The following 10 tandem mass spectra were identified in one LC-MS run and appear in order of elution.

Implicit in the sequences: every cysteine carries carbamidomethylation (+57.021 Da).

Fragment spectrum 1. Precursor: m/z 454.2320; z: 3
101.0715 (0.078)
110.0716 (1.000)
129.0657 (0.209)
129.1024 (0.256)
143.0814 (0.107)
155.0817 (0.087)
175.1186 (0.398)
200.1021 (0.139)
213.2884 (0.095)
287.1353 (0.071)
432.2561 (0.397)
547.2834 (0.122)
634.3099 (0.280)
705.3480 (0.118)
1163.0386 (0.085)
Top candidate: AGAVSGAAAASDSAVR
Match probability: 0.90
Error: -0.1 ppm
Matched intensity: 56%
Residues the ladder does not order: A1-G2, V4-A9, S13-V15
Marked peaks: 175.1186 [y1]; 432.2561 [y4]; 547.2834 [y5]; 634.3099 [y6]; 705.3480 [y7]; 129.0657 [b2]; 200.1021 [b3]; 101.0715 [a2]; 143.0814 [internal AA]; 287.1353 [internal SGAA]

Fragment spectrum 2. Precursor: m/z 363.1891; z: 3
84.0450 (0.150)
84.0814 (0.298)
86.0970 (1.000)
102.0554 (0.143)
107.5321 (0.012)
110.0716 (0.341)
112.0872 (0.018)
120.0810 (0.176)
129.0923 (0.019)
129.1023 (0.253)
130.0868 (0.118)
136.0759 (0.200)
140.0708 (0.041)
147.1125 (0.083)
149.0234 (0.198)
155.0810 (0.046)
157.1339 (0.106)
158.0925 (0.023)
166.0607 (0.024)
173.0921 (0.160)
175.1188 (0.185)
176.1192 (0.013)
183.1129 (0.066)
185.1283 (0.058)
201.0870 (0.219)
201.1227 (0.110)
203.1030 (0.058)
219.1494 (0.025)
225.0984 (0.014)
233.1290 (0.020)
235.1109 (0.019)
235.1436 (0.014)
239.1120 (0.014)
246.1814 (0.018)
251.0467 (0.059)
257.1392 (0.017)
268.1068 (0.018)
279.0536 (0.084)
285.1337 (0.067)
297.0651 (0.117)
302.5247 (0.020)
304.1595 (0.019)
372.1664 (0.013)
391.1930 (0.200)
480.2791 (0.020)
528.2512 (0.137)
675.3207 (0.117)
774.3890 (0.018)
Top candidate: LAEVFHSER
Match probability: 0.99
Error: -0.3 ppm
Matched intensity: 62%
Residues the ladder does not order: L1-A2
Marked peaks: 175.1188 [y1]; 304.1595 [y2]; 391.1930 [y3]; 528.2512 [y4]; 675.3207 [y5]; 774.3890 [y6]; 185.1283 [b2]; 158.0925 [y1-NH3]; 157.1339 [a2]; 173.0921 [internal AE-CO]; 201.0870 [internal AE]; 225.0984 [internal HS]; 257.1392 [internal FH-CO]; 285.1337 [internal FH]; 372.1664 [internal FHS]; 84.0450 [imm(E-H2O)]; 86.0970 [imm(L/I)]; 102.0554 [imm(E)]; 110.0716 [imm(H)]; 112.0872 [imm(R-NH3)]; 120.0810 [imm(F)]

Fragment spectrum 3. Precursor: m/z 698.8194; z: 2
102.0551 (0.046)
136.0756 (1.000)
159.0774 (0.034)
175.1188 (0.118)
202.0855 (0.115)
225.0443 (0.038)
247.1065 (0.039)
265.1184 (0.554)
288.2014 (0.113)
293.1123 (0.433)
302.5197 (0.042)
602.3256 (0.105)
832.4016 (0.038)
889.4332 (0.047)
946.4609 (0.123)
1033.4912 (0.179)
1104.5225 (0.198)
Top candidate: YEASGGTEANELR
Match probability: 0.99
Error: -1.7 ppm
Matched intensity: 93%
Residues the ladder does not order: Y1-E2, T7-E8, A9-E11
Marked peaks: 175.1188 [y1]; 288.2014 [y2]; 602.3256 [y5]; 832.4016 [y7]; 889.4332 [y8]; 946.4609 [y9]; 1033.4912 [y10]; 1104.5225 [y11]; 293.1123 [b2]; 265.1184 [a2]; 159.0774 [internal AS]; 102.0551 [imm(E)]; 136.0756 [imm(Y)]

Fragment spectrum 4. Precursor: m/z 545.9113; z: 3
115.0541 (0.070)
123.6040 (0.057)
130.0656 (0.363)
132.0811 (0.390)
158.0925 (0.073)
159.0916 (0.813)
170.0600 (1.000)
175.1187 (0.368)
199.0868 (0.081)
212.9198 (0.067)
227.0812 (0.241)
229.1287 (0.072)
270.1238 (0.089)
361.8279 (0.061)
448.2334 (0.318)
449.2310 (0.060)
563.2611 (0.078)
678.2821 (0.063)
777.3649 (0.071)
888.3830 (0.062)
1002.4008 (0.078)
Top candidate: WGAGDSERVDDAMAR
Match probability: 0.90
Error: +0.8 ppm
Matched intensity: 40%
Residues the ladder does not order: W1-V9, A12-A14
Marked peaks: 175.1187 [y1]; 448.2334 [y4]; 563.2611 [y5]; 678.2821 [y6]; 158.0925 [y1-NH3]; 229.1287 [y2-NH3]; 159.0916 [imm(W)]

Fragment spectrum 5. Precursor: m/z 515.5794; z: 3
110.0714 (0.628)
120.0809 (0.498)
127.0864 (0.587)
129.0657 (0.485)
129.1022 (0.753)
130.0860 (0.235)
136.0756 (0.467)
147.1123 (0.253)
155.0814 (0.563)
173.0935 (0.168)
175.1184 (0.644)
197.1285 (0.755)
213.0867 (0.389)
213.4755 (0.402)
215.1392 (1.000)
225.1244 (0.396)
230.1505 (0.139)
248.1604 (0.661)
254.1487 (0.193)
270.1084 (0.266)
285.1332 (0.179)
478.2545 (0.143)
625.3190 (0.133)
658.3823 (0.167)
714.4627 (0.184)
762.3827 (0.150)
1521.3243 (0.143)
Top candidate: ELGPDAAEHFTETK
Match probability: 0.90
Error: +0.6 ppm
Matched intensity: 66%
Residues the ladder does not order: E1-E8, T11-E12
Marked peaks: 147.1123 [y1]; 248.1604 [y2]; 478.2545 [y4]; 625.3190 [y5]; 762.3827 [y6]; 129.1022 [y1-H2O]; 130.0860 [y1-NH3]; 230.1505 [y2-H2O]; 225.1244 [b2-H2O]; 215.1392 [a2]; 127.0864 [internal GP-CO]; 155.0814 [internal GP]; 213.0867 [internal PD]; 270.1084 [internal GPD]; 285.1332 [internal HF]; 110.0714 [imm(H)]; 120.0809 [imm(F)]

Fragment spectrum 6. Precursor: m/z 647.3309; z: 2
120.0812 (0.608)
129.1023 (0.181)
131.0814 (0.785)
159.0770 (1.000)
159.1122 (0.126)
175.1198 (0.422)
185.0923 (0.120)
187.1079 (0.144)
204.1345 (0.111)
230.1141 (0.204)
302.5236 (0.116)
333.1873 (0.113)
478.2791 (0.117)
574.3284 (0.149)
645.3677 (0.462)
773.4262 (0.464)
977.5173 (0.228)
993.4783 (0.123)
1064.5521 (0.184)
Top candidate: SAASGFQALQSAR
Match probability: 0.99
Error: -0.1 ppm
Matched intensity: 82%
Residues the ladder does not order: S1-A2, G5-F6, L9-Q10, S11-A12
Marked peaks: 175.1198 [y1]; 333.1873 [y3]; 574.3284 [y5]; 645.3677 [y6]; 773.4262 [y7]; 977.5173 [y9]; 1064.5521 [y10]; 159.0770 [b2]; 230.1141 [b3]; 131.0814 [a2]; 120.0812 [imm(F)]

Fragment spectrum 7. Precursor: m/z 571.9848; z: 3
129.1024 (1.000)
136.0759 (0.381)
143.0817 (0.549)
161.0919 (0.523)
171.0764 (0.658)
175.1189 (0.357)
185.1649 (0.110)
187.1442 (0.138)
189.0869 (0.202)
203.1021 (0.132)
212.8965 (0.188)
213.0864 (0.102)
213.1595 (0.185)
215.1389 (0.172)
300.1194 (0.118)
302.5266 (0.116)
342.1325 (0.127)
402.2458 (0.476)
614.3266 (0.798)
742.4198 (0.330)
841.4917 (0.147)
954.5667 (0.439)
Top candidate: STEETLVLVKPDGVAR
Match probability: 0.90
Error: +1.0 ppm
Matched intensity: 66%
Residues the ladder does not order: S1-T2, E3-V7, P11-D12, G13-A15
Marked peaks: 175.1189 [y1]; 402.2458 [y4]; 614.3266 [y6]; 742.4198 [y7]; 841.4917 [y8]; 954.5667 [y9]; 189.0869 [b2]; 171.0764 [b2-H2O]; 300.1194 [b3-H2O]; 161.0919 [a2]; 185.1649 [internal LV-CO]; 187.1442 [internal TL-CO]; 213.0864 [internal PD]; 213.1595 [internal LV]; 215.1389 [internal TL]

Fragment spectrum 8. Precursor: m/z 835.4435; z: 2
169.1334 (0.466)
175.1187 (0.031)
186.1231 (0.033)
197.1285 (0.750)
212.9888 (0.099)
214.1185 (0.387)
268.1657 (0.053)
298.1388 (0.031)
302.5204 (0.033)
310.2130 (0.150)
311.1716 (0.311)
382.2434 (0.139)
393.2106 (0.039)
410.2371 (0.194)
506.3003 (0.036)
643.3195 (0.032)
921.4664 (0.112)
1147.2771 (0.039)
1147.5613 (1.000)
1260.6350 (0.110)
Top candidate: VNPVIPEATLMVCAR
Match probability: 0.90
Error: +2.0 ppm
Matched intensity: 94%
Residues the ladder does not order: V1-N2, P6-E7, A8-A14
Marked peaks: 175.1187 [y1]; 921.4664 [y8]; 1147.5613 [y10]; 1260.6350 [y11]; 214.1185 [b2]; 311.1716 [b3]; 410.2371 [b4]; 393.2106 [b4-NH3]; 506.3003 [b5-NH3]; 186.1231 [a2]; 382.2434 [a4]; 169.1334 [internal PV-CO]; 197.1285 [internal PV]; 298.1388 [internal PEA]; 310.2130 [internal PVI]

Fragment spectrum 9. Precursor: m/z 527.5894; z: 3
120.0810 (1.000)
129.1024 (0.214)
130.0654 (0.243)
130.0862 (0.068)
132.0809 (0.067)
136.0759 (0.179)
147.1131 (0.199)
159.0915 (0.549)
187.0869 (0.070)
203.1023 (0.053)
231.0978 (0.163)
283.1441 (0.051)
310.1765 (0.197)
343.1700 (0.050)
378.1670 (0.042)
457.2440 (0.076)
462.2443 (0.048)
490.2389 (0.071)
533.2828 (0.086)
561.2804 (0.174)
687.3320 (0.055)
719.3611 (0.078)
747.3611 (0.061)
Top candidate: ADRFAWFTEFYK
Match probability: 0.99
Error: +0.3 ppm
Matched intensity: 89%
Residues the ladder does not order: A1-R3, T8-E9
Marked peaks: 147.1131 [y1]; 310.1765 [y2]; 457.2440 [y3]; 687.3320 [y5]; 343.1700 [b3]; 490.2389 [b4]; 561.2804 [b5]; 747.3611 [b6]; 129.1024 [y1-H2O]; 130.0862 [y1-NH3]; 462.2443 [a4]; 533.2828 [a5]; 719.3611 [a6]; 203.1023 [internal TE-CO]; 231.0978 [internal TE]; 378.1670 [internal FTE]; 120.0810 [imm(F)]; 136.0759 [imm(Y)]; 159.0915 [imm(W)]

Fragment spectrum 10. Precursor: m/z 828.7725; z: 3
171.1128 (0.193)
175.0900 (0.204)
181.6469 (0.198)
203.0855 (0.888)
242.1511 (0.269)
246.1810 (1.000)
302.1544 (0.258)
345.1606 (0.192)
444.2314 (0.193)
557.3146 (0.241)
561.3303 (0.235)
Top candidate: AMVAALLGDTPSTLRDVPDISDVK
Match probability: 0.90
Error: +0.6 ppm
Matched intensity: 90%
Residues the ladder does not order: A1-M2, L7-D19, I20-D22, V23-K24
Marked peaks: 246.1810 [y2]; 561.3303 [y5]; 203.0855 [b2]; 302.1544 [b3]; 444.2314 [b5]; 557.3146 [b6]; 175.0900 [a2]; 171.1128 [internal VA]; 242.1511 [internal VAA]

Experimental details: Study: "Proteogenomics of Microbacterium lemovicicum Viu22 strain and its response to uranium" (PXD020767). Derived from Microbacterium sp. LEw-1055. Shotgun proteomics of the bacterium Microbacterium lemovicicum Viu22 exposed to 10 µM uranyl nitrate versus an untreated control, sampled at 30 min, 4 h and 24 h. Proteins were identified against a database derived from the strain's complete genome. Digestion: trypsin. Acquisition was done on Q Exactive HF.